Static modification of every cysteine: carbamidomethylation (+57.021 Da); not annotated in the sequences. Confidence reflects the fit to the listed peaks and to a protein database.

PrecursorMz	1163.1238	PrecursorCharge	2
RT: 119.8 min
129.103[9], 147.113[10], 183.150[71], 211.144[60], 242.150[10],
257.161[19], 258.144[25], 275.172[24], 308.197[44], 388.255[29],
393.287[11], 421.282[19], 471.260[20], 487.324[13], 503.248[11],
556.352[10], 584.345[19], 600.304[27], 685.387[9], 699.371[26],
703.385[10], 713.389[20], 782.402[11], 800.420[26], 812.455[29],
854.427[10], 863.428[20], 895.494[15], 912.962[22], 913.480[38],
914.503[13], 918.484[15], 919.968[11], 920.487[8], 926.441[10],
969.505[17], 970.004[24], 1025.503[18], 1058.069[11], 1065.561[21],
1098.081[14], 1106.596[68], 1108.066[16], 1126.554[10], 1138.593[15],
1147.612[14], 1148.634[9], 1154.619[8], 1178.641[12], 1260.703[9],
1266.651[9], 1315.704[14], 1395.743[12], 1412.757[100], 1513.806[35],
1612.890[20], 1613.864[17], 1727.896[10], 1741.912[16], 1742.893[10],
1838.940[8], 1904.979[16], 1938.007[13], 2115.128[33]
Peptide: LPPLYEVTPHLFTNSEVIQK
Conf.: high
PTMs: none
Elemental formula: C109H169N25O31
Matched intensity: 79%
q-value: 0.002
Measured neutral mass: 2324.233 Da
Peptide ends: one end was not made by the enzyme
Order taken from the database: T13-E16
Assignments:
y1-H2O: 129.103
y1: 147.113
a2: 183.150
b2: 211.144
internal-IQ: 242.150
y2-H2O: 257.161
y2-NH3: 258.144
y2: 275.172
b3: 308.197
y3: 388.255
a4: 393.287
b4: 421.282
internal-PPLY: 471.260
y4: 487.324
internal-PLYE: 503.248
a5: 556.352
b5: 584.345
internal-PPLYE: 600.304
y6-H2O: 685.387
internal-PPLYEV: 699.371
b6: 713.389
y7-NH3: 800.420
b7: 812.455
b8-H2O: 895.494
y8: 918.484
b16(2+): 919.968
b17(2+): 969.505
b17(2+)+i: 970.004
y18(2+): 1058.069
y9: 1065.561
y19-NH3(2+): 1098.081
y19(2+): 1106.596
b10: 1147.612
precursor-NH3(2+): 1154.619
y10: 1178.641
b11: 1260.703
y11: 1315.704
y12-NH3: 1395.743
y12: 1412.757
y13: 1513.806
y15: 1741.912
b16: 1838.940
y16: 1904.979
b17: 1938.007
y18: 2115.128

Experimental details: Protease used: trypsin. The mass spectrometer was Q Exactive HF.